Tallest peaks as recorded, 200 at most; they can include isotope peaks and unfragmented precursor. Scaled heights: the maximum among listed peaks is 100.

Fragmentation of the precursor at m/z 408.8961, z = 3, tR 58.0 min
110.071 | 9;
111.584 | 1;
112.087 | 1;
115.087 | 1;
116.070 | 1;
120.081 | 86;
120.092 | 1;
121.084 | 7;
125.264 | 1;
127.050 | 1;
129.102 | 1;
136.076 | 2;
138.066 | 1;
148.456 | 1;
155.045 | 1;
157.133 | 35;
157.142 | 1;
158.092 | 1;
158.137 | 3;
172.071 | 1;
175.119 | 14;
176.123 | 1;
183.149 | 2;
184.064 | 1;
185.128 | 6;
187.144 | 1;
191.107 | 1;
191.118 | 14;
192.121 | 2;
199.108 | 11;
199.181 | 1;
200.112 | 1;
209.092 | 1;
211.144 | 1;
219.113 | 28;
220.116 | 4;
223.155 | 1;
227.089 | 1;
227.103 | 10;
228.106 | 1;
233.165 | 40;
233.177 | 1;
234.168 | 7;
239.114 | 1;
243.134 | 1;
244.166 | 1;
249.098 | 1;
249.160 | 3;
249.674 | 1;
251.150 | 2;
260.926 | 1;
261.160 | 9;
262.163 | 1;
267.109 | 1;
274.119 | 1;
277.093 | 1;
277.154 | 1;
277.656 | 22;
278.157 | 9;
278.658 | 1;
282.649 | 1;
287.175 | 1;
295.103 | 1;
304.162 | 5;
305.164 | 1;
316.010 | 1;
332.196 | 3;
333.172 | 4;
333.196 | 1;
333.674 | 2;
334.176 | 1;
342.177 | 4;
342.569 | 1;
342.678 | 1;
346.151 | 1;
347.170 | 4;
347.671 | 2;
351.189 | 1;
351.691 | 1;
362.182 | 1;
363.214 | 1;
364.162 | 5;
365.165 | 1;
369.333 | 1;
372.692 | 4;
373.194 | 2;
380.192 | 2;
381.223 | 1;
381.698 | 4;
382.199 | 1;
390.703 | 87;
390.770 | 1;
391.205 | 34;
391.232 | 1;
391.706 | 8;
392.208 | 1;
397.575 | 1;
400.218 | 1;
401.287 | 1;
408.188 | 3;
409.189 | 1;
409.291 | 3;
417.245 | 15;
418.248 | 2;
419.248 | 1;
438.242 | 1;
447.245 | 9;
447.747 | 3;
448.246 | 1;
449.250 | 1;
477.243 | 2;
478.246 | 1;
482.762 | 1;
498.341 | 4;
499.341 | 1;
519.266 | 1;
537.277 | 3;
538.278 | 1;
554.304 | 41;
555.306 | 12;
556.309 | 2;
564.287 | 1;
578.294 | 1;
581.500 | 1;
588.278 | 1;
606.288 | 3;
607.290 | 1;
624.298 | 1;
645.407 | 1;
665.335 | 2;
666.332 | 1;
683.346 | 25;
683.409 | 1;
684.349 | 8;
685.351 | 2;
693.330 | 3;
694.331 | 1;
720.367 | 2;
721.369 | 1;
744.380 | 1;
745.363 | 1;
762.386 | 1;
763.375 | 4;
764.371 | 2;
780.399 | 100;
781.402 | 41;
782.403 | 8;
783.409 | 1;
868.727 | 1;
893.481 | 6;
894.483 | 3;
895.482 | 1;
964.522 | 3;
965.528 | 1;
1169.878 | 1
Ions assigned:
y1 +R: 175.119
y2 +E: 304.162
y3 +L: 417.245
y4 +H: 554.304
y4++: 277.656
y5 +E: 683.346
y5++: 342.177
y6 +P: 780.399
y6++: 390.703
y7 +L: 893.481
y7++: 447.245
y8 +A: 964.522
y8++: 482.762
b2 +LF: 261.160
b3 +A: 332.196
y1-NH3: 158.092
y3-NH3: 400.218
y4-NH3: 537.277
y5-H2O: 665.335
y5-H2O++: 333.172
y6-H2O: 762.386
y6-NH3: 763.375
y6-H2O++: 381.698
y7-H2O++: 438.242
a2: 233.165
int(AL-CO): 157.133
int(LP-CO): 183.149
int(AL): 185.128
int(FA-CO): 191.118
int(PE-CO): 199.108
int(PE-H2O): 209.092
int(LP): 211.144
int(FA): 219.113
int(HL-CO): 223.155
int(PE): 227.103
int(EH-CO): 239.114
int(LE): 243.134
int(EH-H2O): 249.098
int(HL): 251.150
int(EH): 267.109
int(PEH-H2O): 346.151
int(EHL-H2O): 362.182
int(PEH): 364.162
int(EHL): 380.192
int(LPEH): 477.243
int(PEHLE): 606.288
H immonium: 110.071
R-NH3 immonium: 112.087
F immonium: 120.081
F immonium 13C: 121.084
int(AL-CO) 13C: 158.137
y1 13C: 176.123
int(FA-CO) 13C: 192.121
int(PE-CO) 13C: 200.112
int(FA) 13C: 220.116
int(PE) 13C: 228.106
a2 13C: 234.168
b2 13C: 262.163
y4++ 13C: 278.157
y4++ 13C2: 278.658
y2 13C: 305.164
b3 13C: 333.196
y5-H2O++ 13C: 333.674
y5-H2O++ 13C2: 334.176
y5++ 13C: 342.678
int(PEH) 13C: 365.165
y6-H2O++ 13C: 382.199
y6++ 13C: 391.205
y6++ 13C2: 391.706
y6++ 13C3: 392.208
y3 13C: 418.248
y3 13C2: 419.248
y7++ 13C: 447.747
y7++ 13C2: 448.246
int(LPEH) 13C: 478.246
y4-NH3 13C: 538.278
y4 13C: 555.306
y4 13C2: 556.309
int(PEHLE) 13C: 607.290
y5 13C: 684.349
y5 13C2: 685.351
y6 13C: 781.402
y6 13C2: 782.403
y6 13C3: 783.409
y7 13C: 894.483
y7 13C2: 895.482
y8 13C: 965.528
Likeliest peptide: LFALPEHLER [0.99]
Molecular formula: C57H89N15O15
Calculated mass: 1223.6663 Da
Precursor mass error: +0.2 ppm
Matched intensity: 92%
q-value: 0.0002
Residues whose order the peaks leave open: L1-F2

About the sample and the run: The proteins had been digested by trypsin. Run on Orbitrap Exploris 480, fragmented with HCD.